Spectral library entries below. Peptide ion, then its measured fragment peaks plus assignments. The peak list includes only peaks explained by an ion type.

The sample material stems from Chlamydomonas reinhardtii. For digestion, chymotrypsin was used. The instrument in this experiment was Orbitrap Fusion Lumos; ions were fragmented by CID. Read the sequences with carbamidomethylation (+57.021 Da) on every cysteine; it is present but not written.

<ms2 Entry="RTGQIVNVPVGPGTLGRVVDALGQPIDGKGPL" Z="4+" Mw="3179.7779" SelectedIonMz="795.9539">
<MZ>398.731 426.241 434.753 453.757 462.761 471.292 491.272 511.289 556.319 561.324 568.310 586.319 687.385 687.723 696.396 699.404 734.090 734.424 753.098 769.435 771.768 772.104 865.832 868.500 901.521 904.171 924.514 951.055 964.511 965.876 981.536 984.887 985.219 1008.568 1030.577 1044.090 1059.088 1059.590 1100.632 1101.134 1121.649 1148.146 1148.641 1157.151 1193.173 1263.697</MZ>
<abundance>569 129 430 82 95 161 117 200 77 124 70 433 74 153 466 108 429 747 395 228 442 881 311 554 83 137 150 296 97 101 414 297 609 109 190 647 81 142 242 372 108 83 154 999 604 76</abundance>
<label>"y8++" "b8-NH3++" "b8++" "y9-H2O++" "y9++" "y5" "y10++" "PIDGK internal" "b5" "b11++" "y6-H2O" "y6" "y21+++" "y21+++ 13C" "b21+++" "y7" "b22+++" "b22+++ 13C" "b23+++" "b7" "y24+++" "y24+++ 13C" "b26+++" "b8" "b18++" "b27+++" "y9" "b19++" "y10-NH3" "b29+++" "y10" "b30+++" "b30+++ 13C" "b20++" "y21++" "b21++" "y22++" "y22++ 13C" "b22++" "b22++ 13C" "b11" "y24-H2O++" "y24-H2O++ 13C" "y24++" "b24++" "y26++"</label>
</ms2>
P(correct): 99%

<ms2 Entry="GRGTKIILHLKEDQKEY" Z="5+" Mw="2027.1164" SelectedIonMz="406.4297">
<MZ>136.076 182.081 293.113 298.187 307.192 326.206 363.734 372.199 397.200 420.277 421.208 439.218 449.612 470.224 472.588 472.922 482.286 487.956 488.290 488.806 500.293 510.284 526.766 545.346 549.265 550.249 567.277 573.339 573.673 595.296 613.379</MZ>
<abundance>540 632 163 197 258 457 365 226 186 414 121 999 127 126 175 192 170 478 500 501 552 373 898 150 126 214 420 167 214 296 147</abundance>
<label>"Imm-Y" "y1" "y2-H2O" "b6-H2O++" "b6++" "b9+++" "b7++" "b4" "y9+++" "b8++" "y3-H2O" "y3" "b12+++" "y7++" "y11+++" "y11+++ 13C" "b5-H2O" "b13+++" "b13+++ 13C" "b9++" "b5" "y12+++" "y8++" "b10++" "y4-H2O" "y4-NH3" "y4" "b15+++" "b15+++ 13C" "y9++" "b6"</label>
</ms2>
P(correct): 99%